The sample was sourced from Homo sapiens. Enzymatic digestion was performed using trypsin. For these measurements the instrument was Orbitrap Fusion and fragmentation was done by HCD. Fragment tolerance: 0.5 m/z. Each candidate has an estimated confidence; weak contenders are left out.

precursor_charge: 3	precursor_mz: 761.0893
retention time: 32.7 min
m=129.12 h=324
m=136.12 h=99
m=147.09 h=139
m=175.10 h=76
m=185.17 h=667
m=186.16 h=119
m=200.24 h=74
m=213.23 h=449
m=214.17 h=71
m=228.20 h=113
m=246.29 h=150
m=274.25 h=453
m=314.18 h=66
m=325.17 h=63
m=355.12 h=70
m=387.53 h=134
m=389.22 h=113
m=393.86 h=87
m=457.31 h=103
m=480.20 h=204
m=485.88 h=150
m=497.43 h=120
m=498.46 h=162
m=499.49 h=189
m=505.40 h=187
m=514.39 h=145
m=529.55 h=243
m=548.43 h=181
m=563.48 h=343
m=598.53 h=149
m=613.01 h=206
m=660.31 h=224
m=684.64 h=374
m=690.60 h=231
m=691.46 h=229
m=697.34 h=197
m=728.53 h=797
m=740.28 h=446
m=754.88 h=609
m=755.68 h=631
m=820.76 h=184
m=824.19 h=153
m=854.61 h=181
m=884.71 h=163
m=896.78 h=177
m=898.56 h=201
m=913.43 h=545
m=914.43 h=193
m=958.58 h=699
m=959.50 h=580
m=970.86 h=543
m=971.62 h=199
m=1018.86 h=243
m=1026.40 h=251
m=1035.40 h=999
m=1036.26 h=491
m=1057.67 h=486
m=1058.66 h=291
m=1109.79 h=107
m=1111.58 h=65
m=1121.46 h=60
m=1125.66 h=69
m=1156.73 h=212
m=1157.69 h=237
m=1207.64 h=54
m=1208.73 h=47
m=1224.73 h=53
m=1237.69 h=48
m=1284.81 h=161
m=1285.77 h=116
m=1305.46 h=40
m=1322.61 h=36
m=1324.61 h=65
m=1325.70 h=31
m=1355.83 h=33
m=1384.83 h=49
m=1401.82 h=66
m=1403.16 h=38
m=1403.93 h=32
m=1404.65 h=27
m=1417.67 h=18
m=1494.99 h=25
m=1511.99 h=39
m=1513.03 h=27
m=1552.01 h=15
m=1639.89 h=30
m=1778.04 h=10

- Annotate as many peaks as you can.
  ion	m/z
y1	147.09
y2	246.29
y5	660.31
y8	958.58
y8++	480.20
y9	1057.67
y9++	529.55
y10	1156.73
y11	1284.81
y13	1511.99
y14	1639.89
y14++	820.76
y15++	884.71
y16++	913.43
y17++	970.86
y18++	1035.40
y19+++	728.53
b2	213.23
b4	457.31
b8	898.56
b9++	499.49
b10	1125.66
b10++	563.48
b11	1224.73
b11++	613.01
b18++	1018.86
y1-H2O	129.12
y2-H2O	228.20
y13-NH3	1494.99
b11-NH3	1207.64
a2	185.17
a3	314.18
b5 or y4-NH3	514.39
y9 13C	1058.66
b11-NH3 13C	1208.73
y11 13C	1285.77
y13 13C	1513.03

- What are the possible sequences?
  VLEDGKQQVQVVGLQEREVK (very strong)